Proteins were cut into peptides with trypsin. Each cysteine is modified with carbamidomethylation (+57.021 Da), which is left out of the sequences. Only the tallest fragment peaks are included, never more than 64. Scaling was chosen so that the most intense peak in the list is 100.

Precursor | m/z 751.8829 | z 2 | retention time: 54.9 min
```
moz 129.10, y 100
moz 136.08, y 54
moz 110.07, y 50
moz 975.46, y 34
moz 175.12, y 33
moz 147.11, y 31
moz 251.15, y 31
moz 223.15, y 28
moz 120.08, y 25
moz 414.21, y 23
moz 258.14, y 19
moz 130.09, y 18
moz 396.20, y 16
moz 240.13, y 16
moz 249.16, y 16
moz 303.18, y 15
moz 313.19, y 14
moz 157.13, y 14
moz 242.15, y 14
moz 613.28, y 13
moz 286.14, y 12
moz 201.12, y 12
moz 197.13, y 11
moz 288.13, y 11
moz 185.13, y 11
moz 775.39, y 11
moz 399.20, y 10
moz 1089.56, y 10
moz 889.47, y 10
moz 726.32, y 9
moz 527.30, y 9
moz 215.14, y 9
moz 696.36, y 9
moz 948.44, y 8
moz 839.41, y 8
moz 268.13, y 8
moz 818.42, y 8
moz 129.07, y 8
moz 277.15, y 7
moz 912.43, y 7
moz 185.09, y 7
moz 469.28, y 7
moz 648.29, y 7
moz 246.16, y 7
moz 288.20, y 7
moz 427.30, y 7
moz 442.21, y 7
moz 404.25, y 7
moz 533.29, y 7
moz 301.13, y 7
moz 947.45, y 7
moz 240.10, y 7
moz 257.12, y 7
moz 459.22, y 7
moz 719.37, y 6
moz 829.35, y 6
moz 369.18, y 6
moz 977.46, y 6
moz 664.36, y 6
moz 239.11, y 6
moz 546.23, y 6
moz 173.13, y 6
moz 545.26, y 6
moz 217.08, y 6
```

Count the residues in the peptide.
Length: 11 residues.

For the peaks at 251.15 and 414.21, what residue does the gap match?
The observed gap, 163.06, agrees with the residue mass of tyrosine (Y), 163.06.

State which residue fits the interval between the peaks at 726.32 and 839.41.
The gap is 113.09, which matches leucine or isoleucine (L/I), residue mass 113.08.

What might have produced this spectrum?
{"HLYHLLYQQCK": "almost certain, 98%"}

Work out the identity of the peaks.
{"129.10": "y1-H2O", "136.08": "Y immonium", "110.07": "H immonium", "147.11": "y1", "251.15": "b2", "223.15": "a2", "414.21": "b3", "130.09": "y1-NH3", "396.20": "b3-H2O", "1089.56": "y8", "726.32": "y5", "527.30": "int(LYHL)", "839.41": "y6", "664.36": "b5", "546.23": "y4-NH3"}